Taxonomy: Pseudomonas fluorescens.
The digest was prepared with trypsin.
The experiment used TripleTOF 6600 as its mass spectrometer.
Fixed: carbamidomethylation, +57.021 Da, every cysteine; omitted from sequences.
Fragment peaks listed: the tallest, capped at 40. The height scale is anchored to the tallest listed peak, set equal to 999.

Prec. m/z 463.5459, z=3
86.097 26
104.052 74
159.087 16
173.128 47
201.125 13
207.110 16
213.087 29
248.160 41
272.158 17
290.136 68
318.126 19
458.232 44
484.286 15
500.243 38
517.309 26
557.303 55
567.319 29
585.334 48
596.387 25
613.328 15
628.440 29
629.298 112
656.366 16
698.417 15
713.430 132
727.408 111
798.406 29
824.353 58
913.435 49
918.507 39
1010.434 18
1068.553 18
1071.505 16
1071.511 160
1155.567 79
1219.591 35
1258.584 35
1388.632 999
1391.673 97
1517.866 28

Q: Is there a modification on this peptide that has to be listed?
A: No, there is none to report.

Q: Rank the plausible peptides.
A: MWGTDGQLHDTK, 99%

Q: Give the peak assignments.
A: 86.097 (immonium L/I), 104.052 (immonium M), 248.160 (y2), 318.126 (b2), 500.243 (y4), 613.328 (y5), 629.298 (y11²⁺), 798.406 (y7), 913.435 (y8), 1071.505 (y10)